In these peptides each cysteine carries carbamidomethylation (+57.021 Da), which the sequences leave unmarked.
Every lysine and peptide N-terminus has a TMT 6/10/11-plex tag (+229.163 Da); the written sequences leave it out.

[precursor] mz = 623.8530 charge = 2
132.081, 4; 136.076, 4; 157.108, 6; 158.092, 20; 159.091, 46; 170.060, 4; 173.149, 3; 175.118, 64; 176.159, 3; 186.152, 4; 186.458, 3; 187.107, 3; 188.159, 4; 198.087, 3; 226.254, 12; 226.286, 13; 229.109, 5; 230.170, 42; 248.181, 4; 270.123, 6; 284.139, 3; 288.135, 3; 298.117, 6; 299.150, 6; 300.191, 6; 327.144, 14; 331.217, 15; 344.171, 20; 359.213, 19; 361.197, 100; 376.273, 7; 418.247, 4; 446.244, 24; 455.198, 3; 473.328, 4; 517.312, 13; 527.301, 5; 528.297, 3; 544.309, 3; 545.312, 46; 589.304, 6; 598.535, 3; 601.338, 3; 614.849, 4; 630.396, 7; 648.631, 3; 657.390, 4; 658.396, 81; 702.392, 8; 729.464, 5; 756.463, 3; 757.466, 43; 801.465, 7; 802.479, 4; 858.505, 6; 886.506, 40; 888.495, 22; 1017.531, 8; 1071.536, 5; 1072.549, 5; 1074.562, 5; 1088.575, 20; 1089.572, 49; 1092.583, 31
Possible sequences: {"ESVLVEWR": 0.99}
Calculated monoisotopic mass: 1245.6920 Da; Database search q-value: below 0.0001; Protein: WD repeat-containing protein 75 (WDR75, Q8IWA0); Protein positions: 269-276; Neutral mass: 1245.691 Da; Residues the ladder does not order: none
Peak identities: y2 at 361.20, b4 at 658.40, y1 at 175.12, b3 at 545.31, Imm-W at 159.09, b5 at 757.47, intact tag at 230.17, b6 at 886.51, b2 at 446.24, y7 at 888.50, y1-NH3 at 158.09, y2-NH3 at 344.17, b1 at 359.21, a1 at 331.22, a3 at 517.31, y5 at 702.39, y6 at 801.47, internal SVL at 300.19, y4 at 589.30, y1-H2O at 157.11, b3-H2O at 527.30, a2 at 418.25, p-H2O 2+ at 614.85, internal SV at 187.11

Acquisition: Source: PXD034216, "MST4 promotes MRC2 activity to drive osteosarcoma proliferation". The sample derives from Homo sapiens. Recorded for this sample: strain: SaOS-2; material: osteosarcoma cells; tmt mix: MST4 overexpression and empty vector control, three replicates each. Proteolytic enzyme: trypsin. The instrument in this experiment was Orbitrap Fusion; ions were fragmented by HCD.